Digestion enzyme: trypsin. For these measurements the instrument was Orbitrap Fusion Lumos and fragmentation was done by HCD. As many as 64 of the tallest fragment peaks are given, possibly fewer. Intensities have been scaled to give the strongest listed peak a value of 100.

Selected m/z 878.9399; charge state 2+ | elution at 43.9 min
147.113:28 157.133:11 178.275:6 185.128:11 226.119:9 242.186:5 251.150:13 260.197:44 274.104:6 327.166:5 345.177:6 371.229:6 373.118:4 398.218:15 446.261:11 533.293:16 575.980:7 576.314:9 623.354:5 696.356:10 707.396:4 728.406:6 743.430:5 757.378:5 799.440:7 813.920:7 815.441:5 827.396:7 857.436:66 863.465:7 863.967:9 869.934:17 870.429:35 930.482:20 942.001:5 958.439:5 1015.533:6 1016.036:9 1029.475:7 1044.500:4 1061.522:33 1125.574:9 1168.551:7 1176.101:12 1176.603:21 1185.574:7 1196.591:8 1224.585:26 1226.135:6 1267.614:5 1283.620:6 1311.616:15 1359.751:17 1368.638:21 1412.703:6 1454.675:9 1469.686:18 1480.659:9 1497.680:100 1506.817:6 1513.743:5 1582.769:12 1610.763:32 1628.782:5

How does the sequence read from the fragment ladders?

With a charge of 2+, the precursor at m/z 878.9399 amounts to 1755.865 Da as a neutral molecule.

Here is the y series, read from the C-terminus and starting from water plus a proton (19.018):
y1 147.113: +128.095 = K
y2 260.197: +113.084 = L/I
y ion 446.261: +186.064 = a gap that fits W, or A + D, or E + G (order open)
y ion 533.293: +87.032 = S
y ion 696.356: +163.063 = Y
y ion 827.396: +131.040 = M
y ion 958.439: +131.043 = M
y ion 1029.475: +71.036 = A
y ion 1185.574: +156.099 = R
y ion 1412.703: +227.129 = a gap that fits A + R, or L/I + N, or Q + V (order open)
y ion 1513.743: +101.040 = T
Subtracting the last y ion from MH+: 243.13 = a gap that fits D + K, or R + S (order open)

b-ion ladder, read starting at the N-terminus, from a single proton (1.007):
b ion 345.177: +344.170 = a stretch of undetermined residues
b ion 728.406: +383.229 = a stretch of undetermined residues
b ion 799.440: +71.034 = A
b ion 930.482: +131.042 = M
b ion 1061.522: +131.040 = M
b ion 1224.585: +163.063 = Y
b ion 1311.616: +87.031 = S
b ion 1368.638: +57.022 = G
b ion 1497.680: +129.042 = E
b ion 1610.763: +113.083 = L/I
Beyond the last b ion, up to the whole peptide (MH+, less water): 128.10 = K

Reading, N- to C-terminus: (243.13 Da)T(227.129 Da)RAMMYSGELK (unresolved stretches are given as masses). L is written for L/I.

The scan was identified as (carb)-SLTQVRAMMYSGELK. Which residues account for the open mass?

(carb)-SL weighs 243.122, for the gap of 243.13.
QV weighs 227.127, for the gap of 227.129.
The peptide's calculated mass is 1755.865 Da.

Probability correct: 90%
What each peak is: 147.11 y1+ | 226.12 b2-H2O+ | 242.19 y2-H2O+ | 260.20 y2+ | 274.10 int. SGE | 327.17 b3-H2O+ | 345.18 b3+ | 371.23 y3-H2O+ | 446.26 y4+ | 533.29 y5+ | 696.36 y6+ | 728.41 b6+ | 757.38 y13++ | 799.44 b7+ | 813.92 y14++ | 827.40 y7+ | 869.93 p-H2O++ | 870.43 p-NH3++ | 930.48 b8+ | 958.44 y8+ | 1029.48 y9+ | 1044.50 b9-NH3+ | 1061.52 b9+ | 1168.55 y10-NH3+ | 1185.57 y10+ | 1196.59 a10+ | 1224.59 b10+ | 1267.61 y11-NH3+ | 1283.62 a11+ | 1311.62 b11+ | 1368.64 b12+ | 1412.70 y12+ | 1469.69 a13+ | 1480.66 b13-NH3+ | 1497.68 b13+ | 1513.74 y13+ | 1582.77 a14+ | 1610.76 b14+